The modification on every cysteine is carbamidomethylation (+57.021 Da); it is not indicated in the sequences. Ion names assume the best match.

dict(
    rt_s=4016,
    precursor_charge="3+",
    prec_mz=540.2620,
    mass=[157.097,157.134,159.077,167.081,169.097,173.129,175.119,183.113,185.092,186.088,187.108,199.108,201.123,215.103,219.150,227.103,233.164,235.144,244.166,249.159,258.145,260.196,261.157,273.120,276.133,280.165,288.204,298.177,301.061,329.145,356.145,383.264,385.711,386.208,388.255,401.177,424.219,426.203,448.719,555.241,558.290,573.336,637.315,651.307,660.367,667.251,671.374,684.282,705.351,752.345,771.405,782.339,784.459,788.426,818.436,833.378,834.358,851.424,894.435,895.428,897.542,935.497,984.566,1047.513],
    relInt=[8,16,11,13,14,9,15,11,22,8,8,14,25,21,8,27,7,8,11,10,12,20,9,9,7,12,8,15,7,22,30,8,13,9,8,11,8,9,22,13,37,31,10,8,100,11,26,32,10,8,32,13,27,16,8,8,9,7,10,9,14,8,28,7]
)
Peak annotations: y2+ at 260.20, y3+ at 388.26, y5+ at 573.34, y6+ at 660.37, y7+ at 788.43, y8+ at 935.50, b2+ at 215.10, b3+ at 329.15, b4+ at 426.20, b5+ at 555.24, b6+ at 684.28, y7-NH3+ at 771.41, y7-H2O++ at 385.71, y7-NH3++ at 386.21, y9-NH3+ at 1047.51, b6-NH3+ at 667.25, a2+ at 187.11, internal-QSG at 273.12, internal-PEE at 356.15, internal-QSGQ at 401.18
Putative peptide: VDNPEEFQSGQQLK
Certainty: 99%
Modified residues: none; Chemical formula: C69H107N19O26; Calculated mass: 1617.7635 Da; Mass error: +0.4 ppm; Share of listed intensity explained: 42%; Protein match: Large ribosomal subunit protein uL3 (rplC, O66431); Residues: 86-99

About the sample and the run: The sample comes from Aquifex aeolicus. Recorded for this sample: strain: VF5; material: cells; medium: SME mineral medium with thiosulfate under H2/CO2; time: late exponential phase; extract: total protein extract (5% SDS), S-Trap digestion. Protease: trypsin. The measurements used Q Exactive as the mass spectrometer and HCD for fragmentation.